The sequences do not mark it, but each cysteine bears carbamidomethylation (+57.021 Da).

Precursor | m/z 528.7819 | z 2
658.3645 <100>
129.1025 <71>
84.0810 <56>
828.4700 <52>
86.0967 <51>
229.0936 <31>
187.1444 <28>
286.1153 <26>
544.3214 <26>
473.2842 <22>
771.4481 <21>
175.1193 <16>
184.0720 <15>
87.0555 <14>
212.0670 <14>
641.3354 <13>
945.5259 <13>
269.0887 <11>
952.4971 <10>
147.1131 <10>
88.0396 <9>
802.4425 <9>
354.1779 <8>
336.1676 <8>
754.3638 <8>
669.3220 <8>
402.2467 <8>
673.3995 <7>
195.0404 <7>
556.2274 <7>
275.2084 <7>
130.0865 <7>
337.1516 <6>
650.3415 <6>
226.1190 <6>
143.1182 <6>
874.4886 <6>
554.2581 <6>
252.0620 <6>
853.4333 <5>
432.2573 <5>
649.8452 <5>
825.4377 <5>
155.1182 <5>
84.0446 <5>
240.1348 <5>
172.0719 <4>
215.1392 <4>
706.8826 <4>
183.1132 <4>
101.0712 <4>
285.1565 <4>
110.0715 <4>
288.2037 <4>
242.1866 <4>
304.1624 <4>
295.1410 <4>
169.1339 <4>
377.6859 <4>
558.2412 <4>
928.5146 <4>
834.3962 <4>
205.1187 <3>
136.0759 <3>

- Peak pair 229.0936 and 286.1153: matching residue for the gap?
  The difference is 57.0217, which corresponds to glycine (G), residue mass 57.0215.

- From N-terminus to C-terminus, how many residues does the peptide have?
  8 amino acid residues.

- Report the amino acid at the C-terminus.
  Histidine, symbol H.

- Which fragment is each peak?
  544.3214: y4, 771.4481: y6 +NI, 828.4700: y7 +G, 229.0936: b1 +[Acetyl]-W, 286.1153: b2 +G, 641.3354: b5 +NIK, 285.1565: int(GNI), 84.0810: immonium K-NH3, 86.0967: immonium L/I, 87.0555: immonium N, 110.0715: immonium H

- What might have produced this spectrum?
  [Acetyl]-WGNIKFIH, probability 90%

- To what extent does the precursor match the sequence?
  Since the calculated m/z is 528.7849, the error works out to -5.7 ppm.

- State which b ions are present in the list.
  b1, b2 and b5.